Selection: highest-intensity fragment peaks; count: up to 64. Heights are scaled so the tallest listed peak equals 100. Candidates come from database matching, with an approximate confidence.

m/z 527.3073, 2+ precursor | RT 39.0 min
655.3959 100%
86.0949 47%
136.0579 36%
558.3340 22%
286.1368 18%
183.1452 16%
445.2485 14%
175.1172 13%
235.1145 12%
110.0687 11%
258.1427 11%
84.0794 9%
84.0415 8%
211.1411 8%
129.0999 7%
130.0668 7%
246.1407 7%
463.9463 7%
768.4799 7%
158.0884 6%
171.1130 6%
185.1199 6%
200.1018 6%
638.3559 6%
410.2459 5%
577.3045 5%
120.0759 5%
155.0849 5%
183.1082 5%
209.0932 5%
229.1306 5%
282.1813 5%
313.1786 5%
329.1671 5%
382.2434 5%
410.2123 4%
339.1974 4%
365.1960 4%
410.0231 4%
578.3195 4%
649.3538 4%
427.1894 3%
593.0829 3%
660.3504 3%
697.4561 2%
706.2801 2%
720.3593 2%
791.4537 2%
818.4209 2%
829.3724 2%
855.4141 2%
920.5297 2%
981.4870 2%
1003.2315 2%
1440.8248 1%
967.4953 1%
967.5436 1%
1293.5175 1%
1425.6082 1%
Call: GDILPLAQAR, probability 99%
Modifications: none | Formula: C46H80N14O14 | Theoretical neutral mass: 1052.5978 Da | Precursor error: +2.1 ppm | Intensity explained: 58% | Backbone bonds with an ion: 5 of 9 | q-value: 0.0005 | Residues whose order the peaks leave open: G1-I3, A7-A9
Assigned peaks: y(6) 655.3959; immonium L/I 86.0949; y(5) 558.3340; b(3) 286.1368; int. LP-CO 183.1452; y(4) 445.2485; y(1) 175.1172; a(3) 258.1427; immonium Q-NH3 84.0415; int. LP 211.1411; y(7) 768.4799; y(1)-NH3 158.0884; int. AQ 200.1018; y(6)-NH3 638.3559; y(2)-NH3 229.1306; int. PLA 282.1813

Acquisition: Protease: trypsin.